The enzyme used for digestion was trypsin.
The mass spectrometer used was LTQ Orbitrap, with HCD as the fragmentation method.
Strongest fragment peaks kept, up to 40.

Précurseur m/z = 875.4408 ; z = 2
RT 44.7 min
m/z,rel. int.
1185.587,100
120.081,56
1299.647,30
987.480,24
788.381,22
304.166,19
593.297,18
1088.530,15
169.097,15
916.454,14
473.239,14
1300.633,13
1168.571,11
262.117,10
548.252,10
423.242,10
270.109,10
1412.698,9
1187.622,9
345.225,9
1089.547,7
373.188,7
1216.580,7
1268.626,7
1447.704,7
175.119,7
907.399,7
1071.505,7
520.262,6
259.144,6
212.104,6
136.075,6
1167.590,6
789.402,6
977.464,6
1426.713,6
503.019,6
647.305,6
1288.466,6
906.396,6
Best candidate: VGFFNPTAQGQEEGLR
P(correct): 99%
Modified residues: none; Precursor error: +10.8 ppm; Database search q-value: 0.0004; Observed mass: 1748.867 Da
Labelled peaks: {"y(11)+": 1185.587, "Imm-F": 120.081, "y(12)+": 1299.647, "y(9)+": 987.480, "y(7)+": 788.381, "b(3)+": 304.166, "y(11)++": 593.297, "y(10)+": 1088.530, "y(8)+": 916.454, "y(11)-NH3+": 1168.571, "int(FN)": 262.117, "b(5)-NH3+": 548.252, "y(3)+": 345.225, "y(1)+": 175.119, "y(10)-NH3+": 1071.505, "int(NP)": 212.104, "y(11)-H2O+": 1167.590}